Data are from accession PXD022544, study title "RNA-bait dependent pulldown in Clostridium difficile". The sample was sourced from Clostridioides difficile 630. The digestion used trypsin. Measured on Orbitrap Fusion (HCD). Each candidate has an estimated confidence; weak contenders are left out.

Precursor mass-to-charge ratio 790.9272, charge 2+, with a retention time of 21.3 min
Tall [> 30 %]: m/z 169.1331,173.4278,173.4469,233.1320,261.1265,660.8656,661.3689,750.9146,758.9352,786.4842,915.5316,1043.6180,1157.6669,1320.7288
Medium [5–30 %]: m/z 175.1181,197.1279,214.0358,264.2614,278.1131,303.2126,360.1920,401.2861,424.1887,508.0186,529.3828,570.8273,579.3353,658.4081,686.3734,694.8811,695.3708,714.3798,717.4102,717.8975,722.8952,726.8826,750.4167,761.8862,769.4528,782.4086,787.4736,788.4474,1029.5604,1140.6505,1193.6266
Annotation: y2+ = 303.2126; y4+ = 529.3828; y6+ = 786.4842; y7+ = 915.5316; y8+ = 1043.6180; y9+ = 1157.6669; y9++ = 579.3353; y10+ = 1320.7288; y10++ = 660.8656; y11++ = 717.4102; b2+ = 261.1265; b3+ = 424.1887; y6-NH3+ = 769.4528; y9-NH3+ = 1140.6505; y9-NH3++ = 570.8273; b2-CH4SO+ = 197.1279; b3-CH4SO+ = 360.1920; a2+ = 233.1320; precursor-NH3++ = 782.4086; internal YN = 278.1131; y10++ isotope = 661.3689
Candidate: M[Oxidation]LYNKEQELLRK (firm)
Modifications: oxidation on M1
Chemical formula: C69H117N19O21S
Theoretical neutral mass: 1579.8392 Da
Error: +0.4 ppm
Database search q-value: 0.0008
Protein: Acyl-CoA dehydrogenase, short-chain specific (acdB, Q188I5)
Protein positions: 1-12
Protein's organism: Clostridioides difficile
Observed mass: 1579.840 Da